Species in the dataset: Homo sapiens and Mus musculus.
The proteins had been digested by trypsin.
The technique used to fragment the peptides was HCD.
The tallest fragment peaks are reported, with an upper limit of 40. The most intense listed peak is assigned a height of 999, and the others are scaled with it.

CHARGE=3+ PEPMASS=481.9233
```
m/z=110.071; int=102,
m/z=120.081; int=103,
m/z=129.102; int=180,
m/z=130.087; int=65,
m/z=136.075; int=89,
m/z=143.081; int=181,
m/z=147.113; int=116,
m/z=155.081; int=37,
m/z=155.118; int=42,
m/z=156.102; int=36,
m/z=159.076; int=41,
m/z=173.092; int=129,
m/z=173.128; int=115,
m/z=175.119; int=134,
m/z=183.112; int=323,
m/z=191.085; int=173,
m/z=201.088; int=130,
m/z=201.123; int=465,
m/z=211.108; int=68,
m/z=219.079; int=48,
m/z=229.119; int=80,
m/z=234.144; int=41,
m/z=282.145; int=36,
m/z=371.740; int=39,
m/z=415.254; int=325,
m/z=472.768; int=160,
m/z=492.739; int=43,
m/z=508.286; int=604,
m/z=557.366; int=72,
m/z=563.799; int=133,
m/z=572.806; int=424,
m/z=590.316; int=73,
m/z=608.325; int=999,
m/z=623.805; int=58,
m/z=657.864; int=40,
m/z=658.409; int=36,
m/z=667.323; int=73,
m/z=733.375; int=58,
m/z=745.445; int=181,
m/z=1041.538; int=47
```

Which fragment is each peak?
175.119 = y_1 | 371.740 = y_6^2 | 415.254 = y_7^2 | 472.768 = y_8^2 | 508.286 = y_9^2 | 572.806 = y_10^2 | 608.325 = y_11^2 | 657.864 = y_12^2 | 229.119 = b_2 | 563.799 = y_10-18^2 | 211.108 = b_2-18 | 282.145 = b_3-18 | 201.123 = a_2 | 173.092 = int. AE-28 | 201.088 = int. AE

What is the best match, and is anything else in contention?
EVAEADSVRQALR, 0.99

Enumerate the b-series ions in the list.
b2.

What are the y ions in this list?
y1, y6, y7, y8, y9, y10, y11 and y12.

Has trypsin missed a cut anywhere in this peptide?
Missed cleavage count: 1; located after R9.